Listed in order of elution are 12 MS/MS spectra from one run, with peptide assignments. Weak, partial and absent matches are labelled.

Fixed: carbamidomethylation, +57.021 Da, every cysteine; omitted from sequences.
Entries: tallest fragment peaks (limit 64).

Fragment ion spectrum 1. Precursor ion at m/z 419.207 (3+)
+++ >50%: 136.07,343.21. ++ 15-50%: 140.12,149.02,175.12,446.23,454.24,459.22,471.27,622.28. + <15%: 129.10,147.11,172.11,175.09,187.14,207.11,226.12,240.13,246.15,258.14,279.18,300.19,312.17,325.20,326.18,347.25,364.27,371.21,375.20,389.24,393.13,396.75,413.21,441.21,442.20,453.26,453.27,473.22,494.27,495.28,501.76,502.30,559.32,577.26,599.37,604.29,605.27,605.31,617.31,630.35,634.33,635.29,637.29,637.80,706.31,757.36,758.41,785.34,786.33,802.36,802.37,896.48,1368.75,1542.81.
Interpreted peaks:
175.12 y1
246.15 y2
343.21 y3
172.11 y3++
471.27 y4
634.33 y5
459.22 b4
622.28 b5
785.34 b6
325.20 y3-H2O
453.26 y4-H2O
454.24 y4-NH3
617.31 y5-NH3
326.18 b3-H2O
441.21 b4-H2O
442.20 b4-NH3
226.12 int(QP)
136.07 imm Y
Best hit: KTNDYYQPAR
Conf.: 99%
Measured neutral mass: 1254.599 Da
Order not shown by the fragments: K1-D4
Another precursor seems to contribute: KDIHQALAAER (3+, m/z 417.90): y3 375.20, y4 446.23, y5 559.32, y6 630.35, y7 758.41

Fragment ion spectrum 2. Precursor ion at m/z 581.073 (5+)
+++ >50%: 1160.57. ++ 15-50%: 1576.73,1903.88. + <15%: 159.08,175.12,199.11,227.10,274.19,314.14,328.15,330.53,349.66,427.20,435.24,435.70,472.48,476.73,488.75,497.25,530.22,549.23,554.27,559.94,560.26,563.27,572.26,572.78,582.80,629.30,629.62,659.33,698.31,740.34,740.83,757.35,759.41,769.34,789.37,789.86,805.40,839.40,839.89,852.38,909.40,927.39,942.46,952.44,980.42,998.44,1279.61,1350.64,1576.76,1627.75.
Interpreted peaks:
175.12 y1
582.80 y12++
1279.61 y13
1350.64 y14
740.34 y15++
1576.76 y16
839.40 y17++
559.94 y17+++
1903.88 y19
952.44 y19++
530.22 b4
314.14 b5++
698.31 b6
349.66 b6++
769.34 b7
435.70 b8++
998.44 b10
488.75 y9-NH3++
852.38 b8-H2O
909.40 b9-H2O
328.15 int(PET)
Best hit: RDEEPAATGAPETPEADGGGHTTSHAALR
Conf.: 90%
Measured neutral mass: 2900.329 Da
Order not shown by the fragments: R1-E4, G9-A10, P11-E12, G18-L28

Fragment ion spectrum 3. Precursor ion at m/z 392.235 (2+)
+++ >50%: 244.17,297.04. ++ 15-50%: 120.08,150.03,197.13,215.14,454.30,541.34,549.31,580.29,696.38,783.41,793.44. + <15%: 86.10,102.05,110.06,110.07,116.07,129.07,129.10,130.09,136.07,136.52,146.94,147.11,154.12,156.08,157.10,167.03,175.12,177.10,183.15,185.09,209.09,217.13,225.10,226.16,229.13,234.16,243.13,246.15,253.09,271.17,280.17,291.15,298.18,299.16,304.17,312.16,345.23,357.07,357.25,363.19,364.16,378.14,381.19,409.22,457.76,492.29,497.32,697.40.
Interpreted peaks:
147.11 y1
244.17 y2
357.25 y3
454.30 y4
541.34 y5
271.17 y5++
243.13 b2
129.10 y1-H2O
130.09 y1-NH3
226.16 y2-H2O
312.16 b3-H2O
102.05 a1
215.14 a2
86.10 imm L/I
Best hit: ELSPLPK
Conf.: 98%
Measured neutral mass: 782.455 Da
Order not shown by the fragments: E1-L2

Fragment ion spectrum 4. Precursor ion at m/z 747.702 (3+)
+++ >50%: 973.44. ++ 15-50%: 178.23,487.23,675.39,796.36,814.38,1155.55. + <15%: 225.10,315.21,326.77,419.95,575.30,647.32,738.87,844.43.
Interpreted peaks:
973.44 y8
487.23 y8++
225.10 b2
814.38 b7
Best hit: SHQNFVTIIDLPEGDHQYK
Conf.: 60%
Measured neutral mass: 2240.084 Da

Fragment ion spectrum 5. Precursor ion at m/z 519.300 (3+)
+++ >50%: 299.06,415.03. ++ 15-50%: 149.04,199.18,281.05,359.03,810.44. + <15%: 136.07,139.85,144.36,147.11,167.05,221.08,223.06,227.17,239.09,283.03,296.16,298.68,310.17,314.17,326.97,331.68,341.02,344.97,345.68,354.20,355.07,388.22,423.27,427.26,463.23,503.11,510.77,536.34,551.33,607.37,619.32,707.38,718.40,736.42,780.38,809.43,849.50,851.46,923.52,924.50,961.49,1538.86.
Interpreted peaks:
147.11 y1
310.17 y2
423.27 y3
536.34 y4
607.37 y5
736.42 y6
849.50 y7
707.38 b6
354.20 b6++
510.77 b9++
718.40 y6-H2O
345.68 b6-NH3++
136.07 imm Y
Best hit: HKEIAQLEALLYK
Conf.: 90%
Measured neutral mass: 1554.878 Da
Order not shown by the fragments: H1-Q6

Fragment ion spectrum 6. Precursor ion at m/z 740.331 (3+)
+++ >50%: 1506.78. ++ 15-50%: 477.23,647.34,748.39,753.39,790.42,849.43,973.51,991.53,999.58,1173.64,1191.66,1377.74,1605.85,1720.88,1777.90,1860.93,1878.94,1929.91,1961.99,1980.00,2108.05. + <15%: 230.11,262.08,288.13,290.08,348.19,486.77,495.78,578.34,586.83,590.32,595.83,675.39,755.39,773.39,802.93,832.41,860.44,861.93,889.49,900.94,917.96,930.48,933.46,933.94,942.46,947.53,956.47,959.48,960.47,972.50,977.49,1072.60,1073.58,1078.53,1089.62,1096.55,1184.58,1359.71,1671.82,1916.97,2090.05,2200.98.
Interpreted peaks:
999.58 y9
1671.82 y14
900.94 y15++
1929.91 y16
290.08 b2
956.47 y16-H2O++
262.08 a2
Best hit: CEEEDCIM[Oxidation]HPDALTILTR
Conf.: 60%
Measured neutral mass: 2217.971 Da

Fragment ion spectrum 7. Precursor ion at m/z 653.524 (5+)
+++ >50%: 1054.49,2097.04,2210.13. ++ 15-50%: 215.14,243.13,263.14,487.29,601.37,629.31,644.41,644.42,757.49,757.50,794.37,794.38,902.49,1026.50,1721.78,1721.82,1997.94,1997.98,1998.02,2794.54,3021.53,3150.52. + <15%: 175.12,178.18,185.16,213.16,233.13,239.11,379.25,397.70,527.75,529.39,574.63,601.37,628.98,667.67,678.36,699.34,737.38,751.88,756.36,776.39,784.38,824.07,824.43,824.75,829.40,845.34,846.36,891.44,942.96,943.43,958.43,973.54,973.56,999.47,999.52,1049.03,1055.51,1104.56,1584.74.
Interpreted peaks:
175.12 y1
529.39 y4
644.41 y5
757.49 y6
379.25 y6++
973.56 y8
487.29 y8++
1584.74 y13
1721.82 y14
942.96 y15++
1997.98 y16
999.47 y16++
2097.04 y17
1049.03 y17++
2210.13 y18
737.38 y18+++
824.07 y20+++
3150.52 y26
243.13 b2
794.37 b7
891.44 b8
1054.49 b9
527.75 b9++
784.38 y13-NH3++
215.14 a2
185.16 int(IV-CO)
213.16 int(IV)
Best hit: LEEVHADPYIVIYHDAM[Oxidation]YDSEIDLIKR
Conf.: 99%
Measured neutral mass: 3262.584 Da
Order not shown by the fragments: E3-D7, D15-D19, S20-E21, L24-K26

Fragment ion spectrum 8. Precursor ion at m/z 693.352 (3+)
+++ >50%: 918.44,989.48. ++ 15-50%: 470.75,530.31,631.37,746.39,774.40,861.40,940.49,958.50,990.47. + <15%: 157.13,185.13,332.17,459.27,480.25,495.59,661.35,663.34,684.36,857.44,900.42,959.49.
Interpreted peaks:
459.27 y4
530.31 y5
746.39 y7
861.40 y8
918.44 y9
989.48 y10
185.13 b2
332.17 b3
774.40 b7
900.42 y9-H2O
857.44 b8-H2O
958.50 b9-H2O
157.13 a2
Best hit: ALM[Oxidation]LTDLTTLAGDDTAANVR
Conf.: 90%
Measured neutral mass: 2077.034 Da
Order not shown by the fragments: A1-L2, L4-L7, T8-L10, D14-T15, A17-R20

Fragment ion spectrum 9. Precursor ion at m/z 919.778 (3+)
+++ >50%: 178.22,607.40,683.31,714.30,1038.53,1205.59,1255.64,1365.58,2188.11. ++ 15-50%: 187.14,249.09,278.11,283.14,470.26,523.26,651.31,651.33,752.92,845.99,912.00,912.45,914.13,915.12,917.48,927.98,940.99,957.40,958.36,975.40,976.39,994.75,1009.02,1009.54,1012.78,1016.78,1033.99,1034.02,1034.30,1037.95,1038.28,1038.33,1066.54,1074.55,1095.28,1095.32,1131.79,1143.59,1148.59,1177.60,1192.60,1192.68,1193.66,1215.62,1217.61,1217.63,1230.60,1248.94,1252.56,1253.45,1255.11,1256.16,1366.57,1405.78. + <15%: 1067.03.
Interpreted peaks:
187.14 y3++
607.40 y5
1192.68 y10
1405.78 y12
752.92 y13++
1009.02 y17++
1074.55 y18++
1205.59 y20++
1255.11 y21++
249.09 b2
Best hit: TM[Oxidation]VDFMYYGEVNVSQEQLPHILK
Conf.: 90%
Measured neutral mass: 2756.312 Da
Order not shown by the fragments: T1-M2, D4-F5, Y7-E10, N12-V13, S14-L18, P19-H20, I21-K23

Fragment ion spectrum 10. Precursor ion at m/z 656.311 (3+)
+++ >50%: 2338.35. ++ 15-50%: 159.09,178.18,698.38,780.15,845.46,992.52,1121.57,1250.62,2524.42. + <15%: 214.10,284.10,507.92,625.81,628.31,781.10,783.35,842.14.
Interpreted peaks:
698.38 y6
845.46 y7
992.52 y8
1121.57 y9
1250.62 y10
625.81 y10++
284.10 b2-NH3
159.09 imm W
Best hit: WNTDTVEEFFETHLAK
Conf.: 90%
Measured neutral mass: 1965.911 Da
Order not shown by the fragments: W1-V6, E11-K16

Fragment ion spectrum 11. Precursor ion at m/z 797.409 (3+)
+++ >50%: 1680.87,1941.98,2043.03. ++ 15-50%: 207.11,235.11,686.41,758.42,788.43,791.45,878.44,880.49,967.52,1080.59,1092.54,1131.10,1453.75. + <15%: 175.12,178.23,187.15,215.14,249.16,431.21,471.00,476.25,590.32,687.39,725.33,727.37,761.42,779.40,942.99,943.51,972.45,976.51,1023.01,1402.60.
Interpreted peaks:
686.41 y6
880.49 y8
967.52 y9
1080.59 y10
1453.75 y13
727.37 y13++
1680.87 y16
942.99 y18++
1941.98 y19
2043.03 y20
235.11 b2
207.11 a2
215.14 int(LT)
Best hit: SFLTGGFGGICNVLSGHPLDTIK
Conf.: 90%
Measured neutral mass: 2389.205 Da
Order not shown by the fragments: S1-F2, G6-F7, G8-I10, C11-V13, G16-H17, P18-K23

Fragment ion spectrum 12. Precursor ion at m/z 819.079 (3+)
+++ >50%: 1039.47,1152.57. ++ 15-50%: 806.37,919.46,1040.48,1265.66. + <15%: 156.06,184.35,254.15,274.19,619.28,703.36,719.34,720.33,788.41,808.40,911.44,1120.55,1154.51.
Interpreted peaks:
274.19 y2
719.34 y6
806.37 y7
919.46 y8
1039.47 b9
1152.57 b10
1265.66 b11
703.36 b13-H2O++
Best hit: [Acetyl]-AADQAHFQQLLASLLSTDNDVR
Conf.: 90%
Measured neutral mass: 2454.215 Da
Order not shown by the fragments: A1-Q9, A12-L14, T17-D20, V21-R22

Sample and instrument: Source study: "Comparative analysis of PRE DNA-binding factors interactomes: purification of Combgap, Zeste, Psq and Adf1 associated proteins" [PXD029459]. The sample under study is from Drosophila melanogaster. S2 nuclear extract immunoprecipitated with antibody-coupled protein A Sepharose, SDS elution, TCA precipitation, SDC reduction/alkylation, trypsin digestion, SDB-RPS StageTip cleanup; nanoLC C18 reverse phase, Orbitrap Fusion Lumos, DDA with HCD. Recorded for this sample: strain: S2 cells; material: nuclear extract; extract: immunoprecipitation eluate. Digestion protease: trypsin. Data acquired on Orbitrap Fusion Lumos.